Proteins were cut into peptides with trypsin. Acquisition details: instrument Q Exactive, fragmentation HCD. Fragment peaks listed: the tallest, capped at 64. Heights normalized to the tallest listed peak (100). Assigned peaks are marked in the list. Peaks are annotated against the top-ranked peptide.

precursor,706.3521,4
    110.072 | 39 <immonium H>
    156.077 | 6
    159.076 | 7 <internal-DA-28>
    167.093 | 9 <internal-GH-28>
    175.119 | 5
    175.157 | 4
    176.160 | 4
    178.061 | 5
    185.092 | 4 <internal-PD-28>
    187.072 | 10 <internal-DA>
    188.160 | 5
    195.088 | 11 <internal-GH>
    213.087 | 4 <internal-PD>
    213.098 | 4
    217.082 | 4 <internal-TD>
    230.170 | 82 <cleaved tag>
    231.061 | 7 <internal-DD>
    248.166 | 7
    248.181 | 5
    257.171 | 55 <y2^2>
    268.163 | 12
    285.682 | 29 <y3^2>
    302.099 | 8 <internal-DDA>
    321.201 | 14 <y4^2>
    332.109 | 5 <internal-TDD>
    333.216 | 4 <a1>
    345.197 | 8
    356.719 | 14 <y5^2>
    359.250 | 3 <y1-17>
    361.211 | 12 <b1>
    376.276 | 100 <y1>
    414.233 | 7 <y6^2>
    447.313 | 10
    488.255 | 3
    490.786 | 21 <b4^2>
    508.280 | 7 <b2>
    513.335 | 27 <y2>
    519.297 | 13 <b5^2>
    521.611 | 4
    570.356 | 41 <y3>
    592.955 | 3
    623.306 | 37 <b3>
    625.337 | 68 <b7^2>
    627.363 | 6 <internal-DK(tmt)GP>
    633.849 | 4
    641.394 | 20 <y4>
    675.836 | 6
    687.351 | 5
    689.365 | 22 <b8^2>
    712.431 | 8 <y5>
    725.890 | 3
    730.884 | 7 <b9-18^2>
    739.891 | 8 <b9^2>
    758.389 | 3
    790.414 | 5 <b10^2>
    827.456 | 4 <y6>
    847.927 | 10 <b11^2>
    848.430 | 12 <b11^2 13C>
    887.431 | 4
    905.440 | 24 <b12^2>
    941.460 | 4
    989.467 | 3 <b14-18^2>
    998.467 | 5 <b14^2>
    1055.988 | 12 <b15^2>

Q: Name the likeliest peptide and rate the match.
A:
1. (tmt)-MFDK(tmt)GPDQTTDDADDAAGHK(tmt), 99%

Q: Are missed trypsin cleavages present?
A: Cleavage was missed after K4, for a total of 1.